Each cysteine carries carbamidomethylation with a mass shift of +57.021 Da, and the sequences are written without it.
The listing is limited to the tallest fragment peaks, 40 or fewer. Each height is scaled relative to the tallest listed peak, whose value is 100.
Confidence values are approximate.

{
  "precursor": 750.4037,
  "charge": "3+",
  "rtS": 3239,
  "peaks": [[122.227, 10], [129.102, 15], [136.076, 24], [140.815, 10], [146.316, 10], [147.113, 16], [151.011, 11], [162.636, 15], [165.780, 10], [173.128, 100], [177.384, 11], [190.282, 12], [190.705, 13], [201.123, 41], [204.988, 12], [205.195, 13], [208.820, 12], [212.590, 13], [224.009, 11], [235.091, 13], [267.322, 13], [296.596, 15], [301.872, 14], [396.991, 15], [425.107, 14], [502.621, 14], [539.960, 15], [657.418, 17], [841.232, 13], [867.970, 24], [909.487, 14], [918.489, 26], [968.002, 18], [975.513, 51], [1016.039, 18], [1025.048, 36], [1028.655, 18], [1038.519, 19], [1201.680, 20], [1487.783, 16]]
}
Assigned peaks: 147.113 = y1, 1201.680 = y10, 867.970 = y14^2+, 918.489 = y15^2+, 975.513 = y16^2+, 1025.048 = y17^2+, 201.123 = b2, 129.102 = y1-18, 909.487 = y15-18^2+, 1016.039 = y17-18^2+, 173.128 = a2, 136.076 = Y immonium
Top hit: SLVNTYQEILKNELAEKEK, probability 90%
PTMs: none; Matched intensity: 50%; Protein: Cytosol non-specific dipeptidase (pepD, P15288); Taxon: Escherichia coli; Order taken from the database: S1-L2, Y6-I9, L10-E18

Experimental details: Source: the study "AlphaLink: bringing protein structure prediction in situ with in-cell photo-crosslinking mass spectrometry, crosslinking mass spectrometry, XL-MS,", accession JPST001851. The sample was sourced from Escherichia coli. Photo-leucine labelled E. coli UV-crosslinked in cells; membrane enrichment, SDS-PAGE in-gel trypsin digestion, SCX then SEC fractionation; C18 nanoLC on Orbitrap Fusion Lumos, DDA, decision-tree HCD, Orbitrap MS2. Proteolytic enzyme: trypsin. Mass spectrometer used: Orbitrap Fusion Lumos.